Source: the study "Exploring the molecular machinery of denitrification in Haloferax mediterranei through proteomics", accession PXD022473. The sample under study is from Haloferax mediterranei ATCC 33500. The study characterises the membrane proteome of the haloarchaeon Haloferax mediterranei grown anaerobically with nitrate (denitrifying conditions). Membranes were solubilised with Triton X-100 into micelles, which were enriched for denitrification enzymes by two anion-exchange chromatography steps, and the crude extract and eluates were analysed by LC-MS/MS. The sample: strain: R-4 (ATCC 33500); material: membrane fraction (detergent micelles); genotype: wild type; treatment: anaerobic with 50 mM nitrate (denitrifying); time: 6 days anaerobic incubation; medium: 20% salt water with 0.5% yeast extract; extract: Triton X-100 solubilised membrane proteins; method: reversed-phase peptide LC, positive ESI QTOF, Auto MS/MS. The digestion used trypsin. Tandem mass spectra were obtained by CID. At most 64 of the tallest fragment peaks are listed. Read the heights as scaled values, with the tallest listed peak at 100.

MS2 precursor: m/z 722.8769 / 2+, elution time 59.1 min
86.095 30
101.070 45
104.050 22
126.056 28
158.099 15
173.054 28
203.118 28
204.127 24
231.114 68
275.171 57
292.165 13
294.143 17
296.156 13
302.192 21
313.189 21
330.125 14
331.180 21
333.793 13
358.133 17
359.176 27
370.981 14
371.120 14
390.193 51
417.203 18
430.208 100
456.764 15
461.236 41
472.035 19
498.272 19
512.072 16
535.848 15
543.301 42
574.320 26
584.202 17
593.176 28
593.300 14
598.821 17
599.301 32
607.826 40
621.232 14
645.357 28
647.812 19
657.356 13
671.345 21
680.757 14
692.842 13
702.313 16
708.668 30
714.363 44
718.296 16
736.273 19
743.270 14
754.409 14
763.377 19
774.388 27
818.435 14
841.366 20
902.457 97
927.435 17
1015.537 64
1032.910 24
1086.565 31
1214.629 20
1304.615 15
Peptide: MVQAIQEALADQK (confidence 0.99)
Chemical formula: C61H105N17O21S
Calculated monoisotopic mass: 1443.7392 Da
Precursor error: +0.1 ppm
Intensity explained: 60%
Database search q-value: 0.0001
Precursor neutral mass: 1443.739 Da
Order not shown by the fragments: Q12-K13
Assigned peaks: 430.208 is b4, 902.457 is y8, 231.114 is b2, 1015.537 is y9, 275.171 is y2, 390.193 is y3, 101.070 is Imm-Q, 714.363 is parent-NH3++, 543.301 is b5, 461.236 is y4, 607.826 is y11++, 599.301 is y11-NH3++, 1086.565 is y10, 86.095 is Imm-L/I, 645.357 is y6, 203.118 is a2, 774.388 is y7, 359.176 is b3, 574.320 is y5, 104.050 is Imm-M, 671.345 is b6, 313.189 is internal QAI, 331.180 is a3, 1214.629 is y11, 598.821 is y11-H2O++, 657.356 is y12++